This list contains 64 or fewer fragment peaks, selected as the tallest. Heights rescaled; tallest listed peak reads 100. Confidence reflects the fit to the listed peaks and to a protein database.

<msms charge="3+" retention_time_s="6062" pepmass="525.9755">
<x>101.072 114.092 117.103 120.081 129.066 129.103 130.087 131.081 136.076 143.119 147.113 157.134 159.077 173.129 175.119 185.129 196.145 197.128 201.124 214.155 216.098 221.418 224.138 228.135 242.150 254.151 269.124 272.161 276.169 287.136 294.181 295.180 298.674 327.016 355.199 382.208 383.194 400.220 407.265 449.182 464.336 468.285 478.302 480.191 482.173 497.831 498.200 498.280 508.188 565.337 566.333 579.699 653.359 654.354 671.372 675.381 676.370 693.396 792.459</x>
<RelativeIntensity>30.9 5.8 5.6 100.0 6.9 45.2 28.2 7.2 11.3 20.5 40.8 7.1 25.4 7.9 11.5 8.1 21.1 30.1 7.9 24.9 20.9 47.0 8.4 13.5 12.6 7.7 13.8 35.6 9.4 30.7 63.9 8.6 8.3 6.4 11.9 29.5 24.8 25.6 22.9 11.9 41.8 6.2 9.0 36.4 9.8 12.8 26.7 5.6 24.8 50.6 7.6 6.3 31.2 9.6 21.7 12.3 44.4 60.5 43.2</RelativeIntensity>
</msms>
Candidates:
1) QIASLTGLVQSALFK [secure, 99%]
Modified residues: none
Chemical formula: C72H122N18O21
Matched intensity: 71%
Bonds covered: 10 of 14
From protein: Sickle tail protein homolog (KIAA1217, Q5T5P2)
Neutral mass: 1574.905 Da
Fragment ions: {"101.072": "a1", "120.081": "immonium F", "129.103": "y1-18", "130.087": "y1-17", "131.081": "AS-28 internal", "147.113": "y1", "157.134": "IA-28 internal", "159.077": "AS internal", "173.129": "SL-28 internal", "185.129": "IA internal", "201.124": "SL internal", "214.155": "a2", "216.098": "QS internal", "224.138": "b2-18", "228.135": "VQ internal", "242.150": "b2", "254.151": "IAS-18 internal", "269.124": "QSA-18 internal", "272.161": "IAS internal", "276.169": "y2-18", "287.136": "QSA internal", "294.181": "y2", "295.180": "b3-18", "382.208": "b4-18", "383.194": "b4-17", "400.220": "b4", "407.265": "y3", "478.302": "y4", "565.337": "y5", "653.359": "b7-18", "654.354": "b7-17", "671.372": "b7", "675.381": "y6-18", "676.370": "y6-17", "693.396": "y6", "792.459": "y7"}

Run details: The sample is from Homo sapiens. The proteins had been digested by trypsin. Fragmented by HCD.